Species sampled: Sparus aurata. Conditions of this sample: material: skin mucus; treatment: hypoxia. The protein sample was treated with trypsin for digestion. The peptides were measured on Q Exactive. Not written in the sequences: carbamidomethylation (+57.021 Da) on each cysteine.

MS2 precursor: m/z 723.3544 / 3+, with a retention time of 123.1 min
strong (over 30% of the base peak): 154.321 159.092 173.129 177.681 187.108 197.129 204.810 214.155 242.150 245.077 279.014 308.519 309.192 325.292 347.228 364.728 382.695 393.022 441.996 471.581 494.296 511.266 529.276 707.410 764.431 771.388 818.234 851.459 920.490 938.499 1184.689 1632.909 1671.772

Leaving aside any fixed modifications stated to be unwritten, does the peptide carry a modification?
No.

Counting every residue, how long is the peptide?
19 residues.

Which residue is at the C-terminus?
K, lysine.

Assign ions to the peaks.
y3: 347.228
y4: 494.296
y6: 707.410
y7: 764.431
y8: 851.459
y9: 938.499
b2: 242.150
b4: 529.276
y9-H2O: 920.490
b4-H2O: 511.266
a2: 214.155
DE internal: 245.077
immonium W: 159.092

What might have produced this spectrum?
{"QIWTLEQSDESSGNVFSLK": 0.99}

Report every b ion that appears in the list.
b2 and b4.

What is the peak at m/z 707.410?
The ion observed at m/z 707.410 is y6. It represents the last 6 residues (NVFSLK), charge 1+.

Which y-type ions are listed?
y3, y4, y6, y7, y8 and y9.